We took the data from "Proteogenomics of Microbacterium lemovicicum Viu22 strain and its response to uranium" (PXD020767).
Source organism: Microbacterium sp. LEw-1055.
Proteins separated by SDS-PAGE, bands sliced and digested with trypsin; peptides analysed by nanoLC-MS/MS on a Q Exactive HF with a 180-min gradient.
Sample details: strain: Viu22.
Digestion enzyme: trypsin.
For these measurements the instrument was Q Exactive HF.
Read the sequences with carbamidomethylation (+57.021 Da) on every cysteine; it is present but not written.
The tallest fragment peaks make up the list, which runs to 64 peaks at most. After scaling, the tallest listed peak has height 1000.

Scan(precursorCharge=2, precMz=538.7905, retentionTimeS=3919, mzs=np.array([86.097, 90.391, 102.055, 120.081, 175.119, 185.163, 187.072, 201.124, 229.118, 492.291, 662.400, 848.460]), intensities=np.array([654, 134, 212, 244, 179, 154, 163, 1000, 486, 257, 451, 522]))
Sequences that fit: {"VEGEGLVAFR": 0.90}
Modifications: none
Chemical formula: C48H77N13O15
Mass error: +0.2 ppm
Cleavages seen: 4 of 9
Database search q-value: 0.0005
Neutral mass: 1075.566 Da
Assignments:
mz,ion
86.097,Imm-L/I
102.055,Imm-E
120.081,Imm-F
175.119,y1
187.072,internal-EG
201.124,a2
229.118,b2
492.291,y4
662.400,y6
848.460,y8